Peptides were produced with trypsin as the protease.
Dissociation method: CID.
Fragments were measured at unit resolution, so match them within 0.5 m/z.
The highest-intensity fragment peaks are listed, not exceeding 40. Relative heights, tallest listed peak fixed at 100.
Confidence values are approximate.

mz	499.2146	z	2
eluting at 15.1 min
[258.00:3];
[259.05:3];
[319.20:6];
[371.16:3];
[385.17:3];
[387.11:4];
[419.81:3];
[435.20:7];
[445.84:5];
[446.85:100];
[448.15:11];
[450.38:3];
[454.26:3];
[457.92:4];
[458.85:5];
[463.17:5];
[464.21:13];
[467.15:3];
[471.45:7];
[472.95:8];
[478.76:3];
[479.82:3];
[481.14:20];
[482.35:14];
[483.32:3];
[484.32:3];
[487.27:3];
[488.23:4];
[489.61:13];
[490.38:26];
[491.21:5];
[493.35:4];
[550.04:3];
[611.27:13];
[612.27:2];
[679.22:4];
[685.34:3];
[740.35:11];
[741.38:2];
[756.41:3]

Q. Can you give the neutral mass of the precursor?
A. 996.415 Da, where the mass equals 2 times (m/z − 1.00728).

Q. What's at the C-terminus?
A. The residue is arginine (R).

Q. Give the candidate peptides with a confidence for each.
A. AGEEYESGR 99%

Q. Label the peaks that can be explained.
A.
  258.00 b3
  319.20 y3
  387.11 b4
  435.20 y7^2+
  448.15 y4
  490.38 precursor-H2O^2+
  611.27 y5
  612.27 y5 iso1
  679.22 b6
  740.35 y6
  741.38 y6 iso1